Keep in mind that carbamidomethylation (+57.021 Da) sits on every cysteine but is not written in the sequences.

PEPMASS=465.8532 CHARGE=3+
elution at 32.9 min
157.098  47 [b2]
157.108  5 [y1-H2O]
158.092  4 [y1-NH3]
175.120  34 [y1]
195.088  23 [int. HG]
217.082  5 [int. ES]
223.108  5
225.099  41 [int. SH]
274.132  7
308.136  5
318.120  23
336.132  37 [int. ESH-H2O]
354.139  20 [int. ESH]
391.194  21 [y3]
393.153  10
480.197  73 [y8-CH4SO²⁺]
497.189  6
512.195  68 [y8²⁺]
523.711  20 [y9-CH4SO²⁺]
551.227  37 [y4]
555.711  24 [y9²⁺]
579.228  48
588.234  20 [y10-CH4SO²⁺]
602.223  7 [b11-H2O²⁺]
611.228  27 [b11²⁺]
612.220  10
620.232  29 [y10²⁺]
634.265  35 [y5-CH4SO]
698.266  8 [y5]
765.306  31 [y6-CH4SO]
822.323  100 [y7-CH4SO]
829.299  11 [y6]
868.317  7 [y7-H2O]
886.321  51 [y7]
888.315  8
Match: GVESHGMM(+15.99)CSER
How sure: 90%
Next best: GVESHGM(+15.99)MCSER [10%]
Same sequence; the site is what is uncertain.
Molecular formula: C52H86N18O21S3
Calculated monoisotopic mass: 1394.5377 Da
Share of listed intensity explained: 87%
Bond coverage: 9 of 11
Protein's organism: Ruegeria pomeroyi
Observed mass: 1394.538 Da
Order not fixed by the main ion series: G1-V2, S10-E11

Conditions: Organisms in this study: Alteromonas macleodii and Ruegeria pomeroyi DSS-3. Proteolysis: trypsin. Measured on Orbitrap Fusion.